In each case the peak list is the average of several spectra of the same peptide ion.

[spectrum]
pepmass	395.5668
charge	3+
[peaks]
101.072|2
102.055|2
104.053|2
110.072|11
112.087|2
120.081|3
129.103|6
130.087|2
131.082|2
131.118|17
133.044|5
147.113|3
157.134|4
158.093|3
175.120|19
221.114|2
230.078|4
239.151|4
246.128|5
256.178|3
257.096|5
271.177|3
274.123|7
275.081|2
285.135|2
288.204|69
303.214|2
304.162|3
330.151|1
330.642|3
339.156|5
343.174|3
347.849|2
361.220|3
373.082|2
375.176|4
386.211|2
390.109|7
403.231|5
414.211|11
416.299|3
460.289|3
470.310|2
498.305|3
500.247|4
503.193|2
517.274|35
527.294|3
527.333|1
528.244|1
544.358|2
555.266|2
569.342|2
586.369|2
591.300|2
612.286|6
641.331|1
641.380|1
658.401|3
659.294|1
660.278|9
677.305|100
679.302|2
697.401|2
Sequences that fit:
- RGEAINQLKR (confidence 90%)
PTMs: none
Explained intensity: 14%
Taxon: Escherichia coli
Residues the ladder does not order: R1-E3
Assigned peaks: Q immonium 101.072, E immonium 102.055, R-NH3 immonium 112.087, y1-NH3 158.093, y1 175.120, y2 303.214, b3 343.174, a4 386.211, b4 414.211, y3 416.299, b5 527.294, y4-NH3 527.333, y4 544.358, y5-NH3 641.380, y5 658.401

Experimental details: Taxonomy: Escherichia coli. Spectra were acquired by HCD fragmentation.